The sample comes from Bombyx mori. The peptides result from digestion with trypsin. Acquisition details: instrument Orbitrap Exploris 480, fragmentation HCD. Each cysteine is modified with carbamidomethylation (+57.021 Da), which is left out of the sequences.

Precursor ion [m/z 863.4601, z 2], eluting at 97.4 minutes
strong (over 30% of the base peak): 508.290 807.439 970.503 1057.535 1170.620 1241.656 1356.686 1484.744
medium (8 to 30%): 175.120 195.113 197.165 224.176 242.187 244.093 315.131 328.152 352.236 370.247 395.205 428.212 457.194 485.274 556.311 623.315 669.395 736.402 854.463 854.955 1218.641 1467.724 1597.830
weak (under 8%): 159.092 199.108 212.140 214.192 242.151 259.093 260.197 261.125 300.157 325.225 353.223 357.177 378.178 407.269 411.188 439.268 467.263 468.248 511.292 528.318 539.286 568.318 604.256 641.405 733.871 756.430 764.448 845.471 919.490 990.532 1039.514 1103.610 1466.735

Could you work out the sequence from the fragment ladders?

Precursor m/z 863.4601 at 2+ works out to 1724.906 Da neutral mass.

From the C-terminus, the y series, with water plus one proton (19.018) as its origin:
y1 175.120: +156.102 = R
y3 395.205: +220.085 = possibly G + Y (order not shown)
y4 508.290: +113.085 = L/I
y5 623.315: +115.025 = D
y6 736.402: +113.087 = L/I
y7 807.439: +71.037 = A
y8 970.503: +163.064 = Y
y9 1057.535: +87.032 = S
y10 1170.620: +113.085 = L/I
y11 1241.656: +71.036 = A
y12 1356.686: +115.030 = D
y13 1484.744: +128.058 = Q
y14 1597.830: +113.086 = L/I
Remainder from the last y ion to MH+: 128.08 = K

b series, reading in from the N-terminus, initial value a proton (1.007):
b2 242.187: +241.180 = possibly K + L/I (order not shown)
b3 370.247: +128.060 = Q
b4 485.274: +115.027 = D
b5 556.311: +71.037 = A
b6 669.395: +113.084 = L/I
b7 756.430: +87.035 = S
b8 919.490: +163.060 = Y
b9 990.532: +71.042 = A
b10 1103.610: +113.078 = L/I
b11 1218.641: +115.031 = D

Together the steps give KLQDALSYALDL[220.085]R, with each open stretch written as its mass. Any L could be I.

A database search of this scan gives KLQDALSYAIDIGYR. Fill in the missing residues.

- GY: calculated 220.085, observed 220.085
Peptide mass: 1724.910 Da (calculated).

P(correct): 99%
Labelled peaks:
- y1, 175.120
- y3, 395.205
- y4, 508.290
- y5, 623.315
- y6, 736.402
- y7, 807.439
- y8, 970.503
- y9, 1057.535
- y10, 1170.620
- y11, 1241.656
- y12, 1356.686
- y13, 1484.744
- y14, 1597.830
- b2, 242.187
- b3, 370.247
- b4, 485.274
- b5, 556.311
- b6, 669.395
- b7, 756.430
- b8, 919.490
- b9, 990.532
- b10, 1103.610
- b11, 1218.641
- y3-NH3, 378.178
- y13-H2O, 1466.735
- y13-NH3, 1467.724
- y13-H2O^2, 733.871
- b2-H2O, 224.176
- b3-H2O, 352.236
- b3-NH3, 353.223
- b4-H2O, 467.263
- b4-NH3, 468.248
- b5-NH3, 539.286
- a2, 214.192
- a5, 528.318
- a6, 641.405
- p-H2O^2, 854.463
- p-NH3^2, 854.955
- int(LQ), 242.151
- int(QD), 244.093
- int(DAL), 300.157
- int(QDA), 315.131
- int(LQD), 357.177
- int(LQDA), 428.212